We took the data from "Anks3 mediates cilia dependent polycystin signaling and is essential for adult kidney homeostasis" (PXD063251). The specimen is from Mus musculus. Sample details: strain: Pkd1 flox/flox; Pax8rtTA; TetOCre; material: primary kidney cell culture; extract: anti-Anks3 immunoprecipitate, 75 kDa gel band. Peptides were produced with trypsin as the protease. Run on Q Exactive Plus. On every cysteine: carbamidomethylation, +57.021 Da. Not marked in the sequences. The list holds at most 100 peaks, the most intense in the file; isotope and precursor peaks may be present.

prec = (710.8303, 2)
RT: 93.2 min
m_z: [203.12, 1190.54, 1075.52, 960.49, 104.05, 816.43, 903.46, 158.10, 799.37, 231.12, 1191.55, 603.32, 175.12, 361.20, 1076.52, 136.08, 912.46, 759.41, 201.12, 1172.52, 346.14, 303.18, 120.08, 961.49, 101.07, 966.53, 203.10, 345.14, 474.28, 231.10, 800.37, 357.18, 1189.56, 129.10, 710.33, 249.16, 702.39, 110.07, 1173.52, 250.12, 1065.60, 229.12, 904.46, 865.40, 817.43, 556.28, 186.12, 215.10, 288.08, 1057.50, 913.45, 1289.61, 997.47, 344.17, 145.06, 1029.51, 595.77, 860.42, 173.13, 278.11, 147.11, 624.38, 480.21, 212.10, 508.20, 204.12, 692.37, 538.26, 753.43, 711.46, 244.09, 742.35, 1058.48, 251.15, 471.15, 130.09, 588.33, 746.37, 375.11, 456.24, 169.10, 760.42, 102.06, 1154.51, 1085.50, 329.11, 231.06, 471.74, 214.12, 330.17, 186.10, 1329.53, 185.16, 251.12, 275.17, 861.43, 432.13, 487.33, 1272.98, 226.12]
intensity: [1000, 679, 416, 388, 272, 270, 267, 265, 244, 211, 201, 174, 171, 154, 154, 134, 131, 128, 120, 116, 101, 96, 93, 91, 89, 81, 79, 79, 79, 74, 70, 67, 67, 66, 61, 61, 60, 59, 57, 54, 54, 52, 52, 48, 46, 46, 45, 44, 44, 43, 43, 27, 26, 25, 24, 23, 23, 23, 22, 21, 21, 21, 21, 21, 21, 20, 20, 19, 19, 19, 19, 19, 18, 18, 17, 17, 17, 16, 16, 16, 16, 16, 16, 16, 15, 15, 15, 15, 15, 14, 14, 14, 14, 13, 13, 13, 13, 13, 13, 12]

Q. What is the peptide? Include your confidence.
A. MVDDGSGGVEIWR (99%)

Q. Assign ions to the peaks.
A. 102.06 [imm. E]; 104.05 [imm. M]; 145.06 [internal GS]; 175.12 [y1]; 201.12 [internal VE-CO]; 203.12 [a2]; 204.12 [a2 M+1]; 214.12 [internal GGV]; 215.10 [internal VD]; 229.12 [internal VE]; 231.06 [internal DD]; 231.12 [b2]; 288.08 [internal DDG]; 344.17 [y2-NH3]; 346.14 [b3]; 361.20 [y2]; 375.11 [internal DDGS]; 471.74 [y9-H2O^2]; 474.28 [y3]; 538.26 [y10^2]; 595.77 [y11^2]; 603.32 [y4]; 702.39 [y5]; 759.41 [y6]; 760.42 [y6 M+1]; 816.43 [y7]; 817.43 [y7 M+1]; 903.46 [y8]; 960.49 [y9]; 961.49 [y9 M+1]; 1057.50 [y10-H2O]; 1058.48 [y10-NH3]; 1075.52 [y10]; 1076.52 [y10 M+1]; 1172.52 [y11-H2O]; 1173.52 [y11-H2O M+1]; 1190.54 [y11]; 1191.55 [y11 M+1]; 1289.61 [y12]